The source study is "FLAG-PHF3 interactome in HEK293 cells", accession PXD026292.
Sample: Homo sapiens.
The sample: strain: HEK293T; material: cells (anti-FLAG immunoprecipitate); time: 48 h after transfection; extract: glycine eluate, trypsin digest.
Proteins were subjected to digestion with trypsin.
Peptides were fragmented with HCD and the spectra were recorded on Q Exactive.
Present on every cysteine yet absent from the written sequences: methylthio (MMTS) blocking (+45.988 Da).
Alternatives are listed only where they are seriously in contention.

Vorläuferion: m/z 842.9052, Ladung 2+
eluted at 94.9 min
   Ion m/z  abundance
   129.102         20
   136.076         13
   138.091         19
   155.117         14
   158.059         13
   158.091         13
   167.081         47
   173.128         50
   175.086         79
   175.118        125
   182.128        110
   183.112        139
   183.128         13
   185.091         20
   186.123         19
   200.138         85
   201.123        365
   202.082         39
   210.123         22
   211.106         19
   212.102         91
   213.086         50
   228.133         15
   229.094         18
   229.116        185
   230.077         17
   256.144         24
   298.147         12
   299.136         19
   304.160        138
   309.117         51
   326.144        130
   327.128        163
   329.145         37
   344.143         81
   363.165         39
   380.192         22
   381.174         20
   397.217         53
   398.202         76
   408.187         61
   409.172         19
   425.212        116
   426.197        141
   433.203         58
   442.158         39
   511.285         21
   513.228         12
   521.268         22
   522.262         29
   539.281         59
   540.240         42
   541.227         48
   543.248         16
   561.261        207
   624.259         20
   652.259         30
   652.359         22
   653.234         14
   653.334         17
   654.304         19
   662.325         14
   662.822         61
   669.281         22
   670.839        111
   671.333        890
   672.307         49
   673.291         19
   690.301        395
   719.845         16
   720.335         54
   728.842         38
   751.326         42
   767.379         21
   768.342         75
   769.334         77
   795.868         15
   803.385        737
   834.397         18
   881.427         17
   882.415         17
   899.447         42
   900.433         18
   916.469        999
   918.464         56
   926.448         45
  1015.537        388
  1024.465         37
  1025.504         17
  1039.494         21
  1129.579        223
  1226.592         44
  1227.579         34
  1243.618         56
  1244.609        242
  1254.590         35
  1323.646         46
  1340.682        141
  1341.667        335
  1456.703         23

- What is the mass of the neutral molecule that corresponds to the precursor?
  A neutral mass of 1683.796 Da follows from (m/z − 1.00728) × 2.

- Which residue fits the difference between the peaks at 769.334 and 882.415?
  Gap 113.081: leucine or isoleucine (L/I), residue mass 113.084.

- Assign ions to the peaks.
  175.118  y1
304.160  y2
433.203  y3
561.261  y4
690.301  y5
803.385  y6
916.469  y7
1015.537  y8
1129.579  y9
1244.609  y10
1341.667  y11
671.333  y11++
728.842  y12++
229.116  b2
344.143  b3
769.334  b7
882.415  b8
158.091  y1-NH3
543.248  y4-H2O
899.447  y7-NH3
1226.592  y10-H2O
1227.579  y10-NH3
1323.646  y11-H2O
662.325  y11-H2O++
662.822  y11-NH3++
719.845  y12-H2O++
720.335  y12-NH3++
211.106  b2-H2O
652.259  b6-H2O
653.234  b6-NH3
751.326  b7-H2O
201.123  a2
185.091  internal DP-CO
202.082  internal N[+0.9840]N-CO
213.086  internal DP
230.077  internal N[+0.9840]N
327.128  internal PN[+0.9840]N
329.145  internal N[+0.9840]NV
426.197  internal PN[+0.9840]NV
442.158  internal DPN[+0.9840]N
539.281  internal PN[+0.9840]NVI
652.359  internal PN[+0.9840]NVII

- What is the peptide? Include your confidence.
  DLDPN[+0.9840]NVIIEQEER
Confidence: 98%

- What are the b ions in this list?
  b2, b3, b7 and b8.